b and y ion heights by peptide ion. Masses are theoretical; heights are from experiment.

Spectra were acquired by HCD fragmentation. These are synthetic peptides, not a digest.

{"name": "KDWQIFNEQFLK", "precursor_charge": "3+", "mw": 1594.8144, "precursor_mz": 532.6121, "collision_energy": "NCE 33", "peak_mz": [147.11, 244.13, 260.20, 279.64, 407.27, 430.21, 535.32, 558.27, 664.37, 671.35, 778.41, 818.42, 925.48, 932.46, 1038.56, 1189.56], "i": [39, 11, 16, 8, 28, 7, 20, 61, 30, 80, 100, 7, 46, 1, 3, 1], "annotation": ["y1", "b2", "y2", "b4^2+", "y3", "b3", "y4", "b4", "y5", "b5", "y6", "b6", "y7", "b7", "y8", "b9"]}

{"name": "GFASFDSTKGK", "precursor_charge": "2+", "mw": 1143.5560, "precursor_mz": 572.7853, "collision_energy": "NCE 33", "peak_mz": [147.11, 204.13, 205.10, 276.13, 332.23, 363.17, 391.71, 433.28, 435.22, 470.74, 520.31, 544.27, 635.34, 782.40, 869.44, 940.47], "i": [4, 19, 100, 23, 21, 6, 10, 13, 17, 16, 34, 3, 52, 50, 78, 65], "annotation": ["y1", "y2", "b2", "b3", "y3", "b4", "y7^2+", "y4", "y8^2+", "y9^2+", "y5", "y10^2+", "y6", "y7", "y8", "y9"]}

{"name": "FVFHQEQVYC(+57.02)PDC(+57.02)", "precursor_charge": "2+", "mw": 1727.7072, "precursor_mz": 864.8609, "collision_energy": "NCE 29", "peak_mz": [179.05, 294.08, 391.13, 531.27, 551.16, 659.33, 788.37, 916.43, 1015.50, 1178.56, 1338.59], "i": [19, 25, 100, 2, 22, 7, 8, 18, 26, 17, 15], "annotation": ["y1", "y2", "y3", "b4", "y4", "b5", "b6", "b7", "b8", "b9", "b10"]}

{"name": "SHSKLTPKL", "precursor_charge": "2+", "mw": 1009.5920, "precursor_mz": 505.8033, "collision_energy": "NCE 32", "peak_mz": [132.10, 225.10, 260.20, 312.13, 357.25, 376.21, 440.26, 458.30, 462.29, 553.31, 571.38, 654.36, 699.48, 786.51], "i": [4, 100, 12, 10, 39, 4, 26, 8, 15, 11, 3, 24, 9, 46], "annotation": ["y1", "b2", "y2", "b3", "y3", "b7^2+", "b8^2+", "y4", "y8^2+", "b5", "y5", "b6", "y6", "y7"]}

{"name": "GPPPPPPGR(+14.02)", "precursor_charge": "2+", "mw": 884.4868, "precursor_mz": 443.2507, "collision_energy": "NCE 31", "peak_mz": [155.08, 189.13, 220.63, 252.13, 269.16, 317.69, 343.21, 349.19, 366.21, 414.74, 440.26, 537.31, 634.37, 731.42], "i": [71, 3, 3, 15, 15, 25, 2, 5, 29, 2, 9, 38, 89, 100], "annotation": ["b2", "y1", "y4^2+", "b3", "y5^2+", "y6^2+", "y3", "b4", "y7^2+", "y8^2+", "y4", "y5", "y6", "y7"]}

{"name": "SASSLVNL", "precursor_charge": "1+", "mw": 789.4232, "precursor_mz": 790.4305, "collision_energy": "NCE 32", "peak_mz": [159.08, 246.11, 246.14, 333.14, 345.21, 446.22, 545.29, 659.34], "i": [35, 27, 44, 42, 19, 100, 33, 6], "annotation": ["b2", "b3", "y2", "b4", "y3", "b5", "b6", "b7"]}

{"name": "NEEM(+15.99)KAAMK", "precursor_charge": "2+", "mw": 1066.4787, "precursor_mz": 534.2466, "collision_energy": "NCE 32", "peak_mz": [147.11, 244.09, 278.15, 349.19, 373.14, 412.70, 420.23, 477.23, 520.17, 548.32, 695.36, 790.34, 824.40, 921.38], "i": [100, 39, 28, 24, 10, 7, 31, 27, 5, 16, 17, 15, 51, 13], "annotation": ["y1", "b2", "y2", "y3", "b3", "y7^2+", "y4", "y8^2+", "b4", "y5", "y6", "b7", "y7", "b8"]}

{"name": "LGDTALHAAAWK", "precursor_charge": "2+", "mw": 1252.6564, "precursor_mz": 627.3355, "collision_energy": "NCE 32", "peak_mz": [147.11, 171.11, 286.14, 333.19, 342.18, 387.19, 398.73, 404.23, 425.72, 434.25, 458.22, 475.27, 484.77, 542.28, 546.30, 554.28, 570.79, 683.36, 708.37, 779.40, 796.45, 850.44, 867.48, 921.48, 968.53, 1083.56, 1107.56, 1140.58], "i": [52, 17, 34, 35, 9, 14, 8, 20, 3, 7, 26, 30, 37, 26, 52, 4, 70, 100, 22, 16, 58, 27, 44, 53, 19, 14, 14, 26], "annotation": ["y1", "b2", "b3", "y2", "y6^2+", "b4", "y7^2+", "y3", "b9^2+", "y8^2+", "b5", "y4", "y9^2+", "y10^2+", "y5", "b11^2+", "y11^2+", "y6", "b7", "b8", "y7", "b9", "y8", "b10", "y9", "y10", "b11", "y11"]}

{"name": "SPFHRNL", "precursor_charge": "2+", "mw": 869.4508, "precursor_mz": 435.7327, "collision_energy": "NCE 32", "peak_mz": [132.10, 185.09, 270.16, 313.16, 332.16, 343.69, 370.19, 392.22, 402.25, 469.22, 539.30, 625.32, 686.37, 783.43], "i": [3, 24, 20, 2, 2, 18, 5, 44, 20, 1, 89, 2, 100, 9], "annotation": ["y1", "b2", "y4^2+", "b5^2+", "b3", "y5^2+", "b6^2+", "y6^2+", "y3", "b4", "y4", "b5", "y5", "y6"]}

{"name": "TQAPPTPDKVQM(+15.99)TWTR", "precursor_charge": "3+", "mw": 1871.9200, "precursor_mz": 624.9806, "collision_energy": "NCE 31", "peak_mz": [175.12, 230.11, 301.15, 462.25, 533.28, 563.29, 639.32, 689.84, 710.33, 738.37, 786.90, 822.41, 838.39, 937.46, 1065.55, 1277.63, 1378.68, 1475.73], "i": [3, 84, 30, 2, 3, 4, 37, 10, 3, 29, 100, 33, 7, 5, 5, 11, 2, 4], "annotation": ["y1", "b2", "b3", "y3", "y8^2+", "y4", "y10^2+", "y11^2+", "y5", "y12^2+", "y13^2+", "y14^2+", "y6", "y7", "y8", "y10", "y11", "y12"]}

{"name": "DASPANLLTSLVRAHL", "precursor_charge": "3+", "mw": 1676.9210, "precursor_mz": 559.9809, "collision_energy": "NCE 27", "peak_mz": [132.10, 187.07, 269.16, 274.10, 340.20, 398.25, 448.77, 496.30, 505.31, 561.85, 595.37, 618.87, 654.39, 702.92, 708.45, 746.44, 795.48, 896.53, 1009.62], "i": [12, 77, 6, 42, 4, 2, 8, 6, 12, 6, 10, 21, 17, 100, 6, 42, 8, 17, 12], "annotation": ["y1", "b2", "y2", "b3", "y3", "y7^2+", "y8^2+", "y4", "y9^2+", "y10^2+", "y5", "y11^2+", "y12^2+", "y13^2+", "y6", "y14^2+", "y7", "y8", "y9"]}

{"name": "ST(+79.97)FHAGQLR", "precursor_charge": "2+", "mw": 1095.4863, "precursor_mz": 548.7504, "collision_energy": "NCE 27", "peak_mz": [175.12, 288.20, 341.19, 414.73, 416.26, 473.28, 544.32, 553.18, 624.22, 681.38, 828.45], "i": [9, 4, 73, 43, 3, 57, 100, 5, 3, 76, 12], "annotation": ["y1", "y2", "y6^2+", "y7^2+", "y3", "y4", "y5", "b4", "b5", "y6", "y7"]}

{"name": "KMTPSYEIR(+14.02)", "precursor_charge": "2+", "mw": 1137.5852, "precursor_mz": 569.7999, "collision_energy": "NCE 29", "peak_mz": [189.13, 260.14, 302.22, 361.19, 389.71, 431.26, 440.23, 594.32, 681.36, 778.41, 837.38, 879.46, 1010.50], "i": [12, 12, 19, 19, 10, 3, 12, 1, 7, 100, 6, 70, 52], "annotation": ["y1", "b2", "y2", "b3", "y6^2+", "y3", "y7^2+", "y4", "y5", "y6", "b7", "y7", "y8"]}

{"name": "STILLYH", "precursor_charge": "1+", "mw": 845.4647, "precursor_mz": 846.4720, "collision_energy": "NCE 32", "peak_mz": [156.08, 189.09, 302.17, 319.14, 415.26, 432.22, 528.34, 545.31], "i": [89, 7, 53, 100, 74, 25, 25, 16], "annotation": ["y1", "b2", "b3", "y2", "b4", "y3", "b5", "y4"]}